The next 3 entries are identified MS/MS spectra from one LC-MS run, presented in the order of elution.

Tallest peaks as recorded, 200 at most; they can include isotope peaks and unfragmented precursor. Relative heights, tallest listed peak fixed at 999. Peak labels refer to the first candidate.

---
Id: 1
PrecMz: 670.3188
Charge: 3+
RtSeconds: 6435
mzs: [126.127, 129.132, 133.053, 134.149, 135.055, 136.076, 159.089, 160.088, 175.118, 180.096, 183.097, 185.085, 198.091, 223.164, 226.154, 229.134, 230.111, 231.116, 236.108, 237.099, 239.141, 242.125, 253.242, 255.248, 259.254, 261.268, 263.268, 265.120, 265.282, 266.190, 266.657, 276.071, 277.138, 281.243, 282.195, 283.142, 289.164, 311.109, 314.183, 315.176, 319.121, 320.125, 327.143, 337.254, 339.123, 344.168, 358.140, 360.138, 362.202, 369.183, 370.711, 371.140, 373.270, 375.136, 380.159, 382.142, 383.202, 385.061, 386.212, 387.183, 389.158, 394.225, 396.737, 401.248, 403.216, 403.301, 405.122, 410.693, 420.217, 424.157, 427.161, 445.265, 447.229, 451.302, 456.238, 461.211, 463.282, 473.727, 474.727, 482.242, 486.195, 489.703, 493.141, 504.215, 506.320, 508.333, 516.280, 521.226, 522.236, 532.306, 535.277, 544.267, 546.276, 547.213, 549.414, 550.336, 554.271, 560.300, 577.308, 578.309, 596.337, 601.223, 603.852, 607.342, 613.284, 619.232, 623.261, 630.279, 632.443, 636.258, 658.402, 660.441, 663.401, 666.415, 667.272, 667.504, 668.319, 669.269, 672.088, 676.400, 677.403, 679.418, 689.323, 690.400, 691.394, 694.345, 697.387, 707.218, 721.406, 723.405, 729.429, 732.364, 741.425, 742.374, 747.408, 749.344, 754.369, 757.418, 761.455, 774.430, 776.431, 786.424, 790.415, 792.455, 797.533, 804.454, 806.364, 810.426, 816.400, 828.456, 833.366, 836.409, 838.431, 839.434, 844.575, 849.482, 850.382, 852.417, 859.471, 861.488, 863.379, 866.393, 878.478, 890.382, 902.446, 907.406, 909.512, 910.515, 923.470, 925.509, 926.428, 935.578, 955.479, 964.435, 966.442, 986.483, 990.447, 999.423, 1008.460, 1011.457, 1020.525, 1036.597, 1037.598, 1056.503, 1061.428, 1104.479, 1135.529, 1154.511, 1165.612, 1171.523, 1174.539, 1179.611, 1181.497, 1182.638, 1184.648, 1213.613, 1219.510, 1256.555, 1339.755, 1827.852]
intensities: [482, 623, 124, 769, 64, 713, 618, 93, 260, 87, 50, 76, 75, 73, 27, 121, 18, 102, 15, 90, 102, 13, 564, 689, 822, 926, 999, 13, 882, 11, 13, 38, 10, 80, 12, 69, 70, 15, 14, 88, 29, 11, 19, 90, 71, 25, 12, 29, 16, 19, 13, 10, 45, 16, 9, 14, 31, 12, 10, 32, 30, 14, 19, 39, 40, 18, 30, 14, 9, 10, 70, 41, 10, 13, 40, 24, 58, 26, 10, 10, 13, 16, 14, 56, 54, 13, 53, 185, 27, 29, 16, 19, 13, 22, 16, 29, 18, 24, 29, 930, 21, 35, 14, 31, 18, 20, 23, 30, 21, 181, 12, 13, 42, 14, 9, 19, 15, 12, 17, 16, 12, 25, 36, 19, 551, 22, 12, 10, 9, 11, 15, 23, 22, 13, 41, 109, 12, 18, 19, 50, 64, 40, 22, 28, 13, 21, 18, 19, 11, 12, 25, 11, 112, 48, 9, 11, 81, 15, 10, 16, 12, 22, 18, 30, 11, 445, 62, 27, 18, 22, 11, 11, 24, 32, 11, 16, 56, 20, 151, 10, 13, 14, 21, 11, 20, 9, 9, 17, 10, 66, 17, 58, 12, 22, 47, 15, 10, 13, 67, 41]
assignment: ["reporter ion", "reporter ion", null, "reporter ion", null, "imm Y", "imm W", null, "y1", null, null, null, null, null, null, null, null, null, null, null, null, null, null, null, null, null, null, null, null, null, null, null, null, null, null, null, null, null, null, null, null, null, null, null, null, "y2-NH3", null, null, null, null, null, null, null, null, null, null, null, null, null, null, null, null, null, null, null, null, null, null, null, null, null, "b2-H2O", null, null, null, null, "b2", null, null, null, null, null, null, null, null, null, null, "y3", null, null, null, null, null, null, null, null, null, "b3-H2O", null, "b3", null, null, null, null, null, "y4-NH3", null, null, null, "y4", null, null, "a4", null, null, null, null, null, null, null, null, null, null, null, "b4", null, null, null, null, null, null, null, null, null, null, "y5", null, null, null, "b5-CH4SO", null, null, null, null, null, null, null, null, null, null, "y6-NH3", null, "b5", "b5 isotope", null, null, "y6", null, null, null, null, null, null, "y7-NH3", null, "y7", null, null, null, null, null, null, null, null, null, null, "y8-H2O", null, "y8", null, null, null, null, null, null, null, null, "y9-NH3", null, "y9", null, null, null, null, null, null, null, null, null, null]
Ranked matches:
  (tmtpro)-GTDIM(ox)YTGTIDC(cam)WR (0.99)
Error: -0.5 ppm; Matched intensity: 41%

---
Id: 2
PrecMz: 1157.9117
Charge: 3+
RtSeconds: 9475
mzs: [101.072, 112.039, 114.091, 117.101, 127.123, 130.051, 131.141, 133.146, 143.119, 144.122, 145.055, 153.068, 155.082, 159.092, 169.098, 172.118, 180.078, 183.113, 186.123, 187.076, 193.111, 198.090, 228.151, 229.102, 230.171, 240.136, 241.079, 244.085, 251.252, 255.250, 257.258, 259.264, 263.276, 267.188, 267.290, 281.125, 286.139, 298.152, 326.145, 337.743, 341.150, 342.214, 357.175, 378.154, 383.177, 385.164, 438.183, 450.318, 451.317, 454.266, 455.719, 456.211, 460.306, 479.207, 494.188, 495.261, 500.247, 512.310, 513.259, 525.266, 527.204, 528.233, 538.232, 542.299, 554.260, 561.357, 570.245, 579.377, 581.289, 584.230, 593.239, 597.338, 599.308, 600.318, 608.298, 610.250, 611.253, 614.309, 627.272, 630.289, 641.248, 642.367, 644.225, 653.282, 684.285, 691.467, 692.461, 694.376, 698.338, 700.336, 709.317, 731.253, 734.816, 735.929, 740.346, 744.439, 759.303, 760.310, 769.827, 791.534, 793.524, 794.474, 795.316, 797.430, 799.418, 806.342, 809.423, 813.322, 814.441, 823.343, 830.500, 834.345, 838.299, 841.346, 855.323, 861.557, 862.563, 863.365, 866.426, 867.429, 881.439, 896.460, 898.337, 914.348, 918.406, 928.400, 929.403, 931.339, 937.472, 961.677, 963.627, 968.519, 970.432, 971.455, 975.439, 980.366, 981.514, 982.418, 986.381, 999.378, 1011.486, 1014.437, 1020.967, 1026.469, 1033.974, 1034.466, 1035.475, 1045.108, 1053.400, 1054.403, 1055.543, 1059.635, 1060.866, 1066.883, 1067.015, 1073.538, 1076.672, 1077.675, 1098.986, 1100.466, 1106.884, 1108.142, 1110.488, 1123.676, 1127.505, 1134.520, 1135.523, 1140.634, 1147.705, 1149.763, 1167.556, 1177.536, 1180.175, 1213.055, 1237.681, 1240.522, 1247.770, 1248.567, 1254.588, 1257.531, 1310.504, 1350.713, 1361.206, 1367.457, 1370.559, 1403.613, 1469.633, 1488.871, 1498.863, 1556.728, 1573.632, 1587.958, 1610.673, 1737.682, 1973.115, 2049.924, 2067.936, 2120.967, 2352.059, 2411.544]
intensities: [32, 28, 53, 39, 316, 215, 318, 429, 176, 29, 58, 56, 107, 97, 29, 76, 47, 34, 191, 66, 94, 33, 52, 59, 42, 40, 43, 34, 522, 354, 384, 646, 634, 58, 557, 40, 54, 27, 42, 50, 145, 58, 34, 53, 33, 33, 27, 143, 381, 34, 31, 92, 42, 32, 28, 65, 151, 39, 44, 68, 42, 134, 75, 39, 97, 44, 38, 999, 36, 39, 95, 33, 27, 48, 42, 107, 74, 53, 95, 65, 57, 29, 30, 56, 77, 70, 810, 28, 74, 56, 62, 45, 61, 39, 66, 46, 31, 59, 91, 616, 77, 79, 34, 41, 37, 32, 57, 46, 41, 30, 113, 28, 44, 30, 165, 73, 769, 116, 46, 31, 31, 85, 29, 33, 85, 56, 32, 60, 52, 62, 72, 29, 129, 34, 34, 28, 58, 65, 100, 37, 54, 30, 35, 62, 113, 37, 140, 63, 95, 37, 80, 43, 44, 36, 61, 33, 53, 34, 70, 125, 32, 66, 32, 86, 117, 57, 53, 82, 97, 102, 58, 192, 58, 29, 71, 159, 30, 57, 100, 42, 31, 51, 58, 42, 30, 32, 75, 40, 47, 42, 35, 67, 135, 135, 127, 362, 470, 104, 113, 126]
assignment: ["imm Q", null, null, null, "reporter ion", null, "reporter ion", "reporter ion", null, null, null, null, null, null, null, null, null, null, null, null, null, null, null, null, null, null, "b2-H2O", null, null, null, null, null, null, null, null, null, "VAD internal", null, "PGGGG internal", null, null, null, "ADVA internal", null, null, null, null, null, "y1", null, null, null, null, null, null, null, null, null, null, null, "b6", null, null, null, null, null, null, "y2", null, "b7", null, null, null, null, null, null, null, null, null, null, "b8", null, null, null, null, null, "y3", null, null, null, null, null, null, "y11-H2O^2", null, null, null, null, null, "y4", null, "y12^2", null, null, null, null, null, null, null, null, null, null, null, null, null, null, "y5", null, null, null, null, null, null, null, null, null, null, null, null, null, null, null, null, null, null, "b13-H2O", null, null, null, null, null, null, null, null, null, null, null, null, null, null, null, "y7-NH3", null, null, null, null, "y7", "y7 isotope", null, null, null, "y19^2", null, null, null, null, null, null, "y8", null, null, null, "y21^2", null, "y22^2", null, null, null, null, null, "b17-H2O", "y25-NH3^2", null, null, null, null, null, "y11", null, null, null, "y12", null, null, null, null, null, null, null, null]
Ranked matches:
  (ac)-SEPGGGGGGGGGEDGSAGLEVSAVQNVADVAVLQK(tmtpro) (0.90)
Error: +1.3 ppm; Matched intensity: 28%; Taxon: Cricetulus griseus

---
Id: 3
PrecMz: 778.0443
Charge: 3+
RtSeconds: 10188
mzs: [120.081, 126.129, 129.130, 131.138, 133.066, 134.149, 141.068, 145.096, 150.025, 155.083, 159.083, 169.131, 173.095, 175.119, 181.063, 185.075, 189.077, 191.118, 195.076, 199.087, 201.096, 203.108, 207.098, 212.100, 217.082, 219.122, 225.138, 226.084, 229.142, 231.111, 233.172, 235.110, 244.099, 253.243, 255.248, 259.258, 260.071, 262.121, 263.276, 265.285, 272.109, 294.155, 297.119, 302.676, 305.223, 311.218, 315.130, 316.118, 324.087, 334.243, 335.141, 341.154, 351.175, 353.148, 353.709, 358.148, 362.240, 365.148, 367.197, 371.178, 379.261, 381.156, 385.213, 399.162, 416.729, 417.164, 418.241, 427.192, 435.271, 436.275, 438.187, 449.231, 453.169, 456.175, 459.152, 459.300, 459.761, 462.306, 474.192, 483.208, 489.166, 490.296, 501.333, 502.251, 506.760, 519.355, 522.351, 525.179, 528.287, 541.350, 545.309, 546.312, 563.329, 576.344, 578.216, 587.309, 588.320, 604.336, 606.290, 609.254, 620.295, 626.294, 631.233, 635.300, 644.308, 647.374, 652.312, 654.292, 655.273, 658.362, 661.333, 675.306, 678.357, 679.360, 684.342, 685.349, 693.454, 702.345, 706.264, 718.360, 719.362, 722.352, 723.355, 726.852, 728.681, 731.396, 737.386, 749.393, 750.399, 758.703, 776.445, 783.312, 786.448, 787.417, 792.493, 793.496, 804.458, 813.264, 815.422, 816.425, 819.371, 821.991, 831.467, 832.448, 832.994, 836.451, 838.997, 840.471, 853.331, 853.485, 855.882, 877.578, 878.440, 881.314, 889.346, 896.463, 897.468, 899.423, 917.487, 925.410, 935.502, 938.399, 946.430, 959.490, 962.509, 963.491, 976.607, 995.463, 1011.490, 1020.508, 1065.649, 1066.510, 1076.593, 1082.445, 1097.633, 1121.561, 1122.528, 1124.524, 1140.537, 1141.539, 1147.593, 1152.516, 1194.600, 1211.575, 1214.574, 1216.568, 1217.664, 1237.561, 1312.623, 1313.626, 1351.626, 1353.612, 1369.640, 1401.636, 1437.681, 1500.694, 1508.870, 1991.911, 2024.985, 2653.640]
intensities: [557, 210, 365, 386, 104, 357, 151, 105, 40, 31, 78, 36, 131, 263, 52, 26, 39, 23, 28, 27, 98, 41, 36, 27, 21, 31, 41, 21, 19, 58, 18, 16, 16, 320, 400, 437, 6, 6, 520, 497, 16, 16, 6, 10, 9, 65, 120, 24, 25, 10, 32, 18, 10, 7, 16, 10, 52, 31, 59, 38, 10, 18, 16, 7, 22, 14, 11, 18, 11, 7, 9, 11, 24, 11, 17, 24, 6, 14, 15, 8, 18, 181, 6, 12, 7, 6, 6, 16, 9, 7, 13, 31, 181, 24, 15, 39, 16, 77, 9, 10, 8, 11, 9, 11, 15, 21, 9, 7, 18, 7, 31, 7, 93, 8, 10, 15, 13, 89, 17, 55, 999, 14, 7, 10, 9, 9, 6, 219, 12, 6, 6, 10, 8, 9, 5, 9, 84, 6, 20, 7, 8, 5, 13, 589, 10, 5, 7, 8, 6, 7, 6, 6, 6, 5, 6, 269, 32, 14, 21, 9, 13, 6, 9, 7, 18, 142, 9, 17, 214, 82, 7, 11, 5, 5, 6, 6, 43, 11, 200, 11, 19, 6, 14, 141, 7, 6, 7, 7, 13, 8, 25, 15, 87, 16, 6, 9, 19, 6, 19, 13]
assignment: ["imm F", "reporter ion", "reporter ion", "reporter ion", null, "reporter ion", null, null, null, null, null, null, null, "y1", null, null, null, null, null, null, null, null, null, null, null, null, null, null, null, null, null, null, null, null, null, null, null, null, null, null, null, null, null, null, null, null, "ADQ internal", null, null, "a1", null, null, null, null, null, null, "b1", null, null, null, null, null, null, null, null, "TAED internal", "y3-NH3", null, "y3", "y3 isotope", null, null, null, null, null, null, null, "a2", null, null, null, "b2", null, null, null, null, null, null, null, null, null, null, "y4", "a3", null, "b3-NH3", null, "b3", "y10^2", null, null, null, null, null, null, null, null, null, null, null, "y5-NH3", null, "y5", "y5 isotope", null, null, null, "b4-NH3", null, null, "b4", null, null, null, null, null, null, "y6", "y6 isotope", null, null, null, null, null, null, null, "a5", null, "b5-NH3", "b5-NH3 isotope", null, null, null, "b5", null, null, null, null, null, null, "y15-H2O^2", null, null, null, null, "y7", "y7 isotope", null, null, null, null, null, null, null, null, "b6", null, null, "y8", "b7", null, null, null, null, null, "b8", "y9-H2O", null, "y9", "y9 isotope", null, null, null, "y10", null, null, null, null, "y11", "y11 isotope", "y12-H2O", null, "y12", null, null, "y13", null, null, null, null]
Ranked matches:
  (tmtpro)-GQNDLMGTAEDFADQFLR (0.99)
Error: -0.7 ppm; Matched intensity: 56%; Taxon: Cricetulus griseus

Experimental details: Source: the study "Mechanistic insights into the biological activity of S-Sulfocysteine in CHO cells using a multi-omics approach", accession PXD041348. The origin of the sample is Cricetulus griseus. Sample conditions: run type: fraction series; strain: CHO-K1 GS; material: cells; extract: tryptic peptides, high pH reversed-phase fraction; fraction: fraction 2. Proteins were cut into peptides with trypsin. The instrument used was timsTOF Pro.